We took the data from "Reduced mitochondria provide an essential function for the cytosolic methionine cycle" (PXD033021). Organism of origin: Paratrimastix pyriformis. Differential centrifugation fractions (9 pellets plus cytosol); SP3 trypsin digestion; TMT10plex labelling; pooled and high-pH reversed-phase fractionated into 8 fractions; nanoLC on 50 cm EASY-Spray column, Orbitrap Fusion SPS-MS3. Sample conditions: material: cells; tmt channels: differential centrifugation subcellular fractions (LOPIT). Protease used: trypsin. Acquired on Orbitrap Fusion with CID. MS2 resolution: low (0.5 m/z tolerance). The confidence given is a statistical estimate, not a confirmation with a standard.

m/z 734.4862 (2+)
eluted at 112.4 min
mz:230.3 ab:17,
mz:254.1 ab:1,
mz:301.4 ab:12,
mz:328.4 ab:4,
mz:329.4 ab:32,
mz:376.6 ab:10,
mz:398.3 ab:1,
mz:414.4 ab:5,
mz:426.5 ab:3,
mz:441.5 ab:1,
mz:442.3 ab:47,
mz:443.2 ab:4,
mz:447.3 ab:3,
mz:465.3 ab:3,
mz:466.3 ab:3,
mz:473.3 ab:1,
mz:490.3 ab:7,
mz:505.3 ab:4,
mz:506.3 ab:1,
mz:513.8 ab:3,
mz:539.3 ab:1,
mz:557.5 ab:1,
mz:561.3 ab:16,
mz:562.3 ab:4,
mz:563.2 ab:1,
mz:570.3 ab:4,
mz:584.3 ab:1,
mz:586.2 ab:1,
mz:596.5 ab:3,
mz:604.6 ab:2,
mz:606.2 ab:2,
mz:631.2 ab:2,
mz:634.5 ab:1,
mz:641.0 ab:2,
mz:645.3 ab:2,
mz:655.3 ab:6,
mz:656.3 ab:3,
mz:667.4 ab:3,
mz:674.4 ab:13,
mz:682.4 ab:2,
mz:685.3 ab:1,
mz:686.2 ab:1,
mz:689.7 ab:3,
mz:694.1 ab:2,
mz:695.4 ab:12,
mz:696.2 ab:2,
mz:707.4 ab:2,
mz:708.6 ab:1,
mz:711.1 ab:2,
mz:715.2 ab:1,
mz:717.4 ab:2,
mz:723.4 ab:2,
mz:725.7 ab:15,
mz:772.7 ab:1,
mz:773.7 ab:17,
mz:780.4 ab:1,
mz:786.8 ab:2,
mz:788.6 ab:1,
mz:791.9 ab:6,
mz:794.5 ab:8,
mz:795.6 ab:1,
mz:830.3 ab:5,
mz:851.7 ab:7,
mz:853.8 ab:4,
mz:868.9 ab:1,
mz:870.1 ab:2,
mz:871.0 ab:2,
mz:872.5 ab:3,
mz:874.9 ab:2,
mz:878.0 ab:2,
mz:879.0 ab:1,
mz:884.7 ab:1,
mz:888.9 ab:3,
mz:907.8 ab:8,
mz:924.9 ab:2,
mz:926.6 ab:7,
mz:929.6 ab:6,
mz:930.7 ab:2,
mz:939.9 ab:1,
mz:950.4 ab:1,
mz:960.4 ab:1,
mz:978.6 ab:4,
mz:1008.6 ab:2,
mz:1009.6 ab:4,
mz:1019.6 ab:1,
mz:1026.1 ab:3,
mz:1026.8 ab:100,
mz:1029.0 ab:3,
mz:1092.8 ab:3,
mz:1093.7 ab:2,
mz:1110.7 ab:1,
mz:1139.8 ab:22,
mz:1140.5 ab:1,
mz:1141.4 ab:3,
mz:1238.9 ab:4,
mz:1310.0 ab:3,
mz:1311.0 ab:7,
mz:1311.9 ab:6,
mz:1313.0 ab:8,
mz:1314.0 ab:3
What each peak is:
301.4  a1
329.4  b1
376.6  y1
414.4  a2
442.3  b2
443.2  b2 isotope
465.3  y7(2+)
490.3  y2
561.3  y3
562.3  y3 isotope
596.5  b4
674.4  y4
695.4  b5
696.2  b5 isotope
725.7  p-H2O(2+)
773.7  y5
794.5  b6
795.6  b6 isotope
872.5  y6
907.8  b7
929.6  y7
930.7  y7 isotope
978.6  b8
1009.6  y8-NH3
1026.8  y8
1092.8  b9
1093.7  b9 isotope
1139.8  y9
Best match: (tmt)-VLPGVVIANK(tmt) - secure
Mods: a TMT 6/10/11-plex tag on the N-terminus and a TMT 6/10/11-plex tag on K10
Error: -0.8 ppm
Bond coverage: 9 of 9
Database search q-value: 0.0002
Protein: IFT27 (PAPYR_485, A0ABQ8UVR8)
Position in protein: 239-248
Residues the ladder does not order: none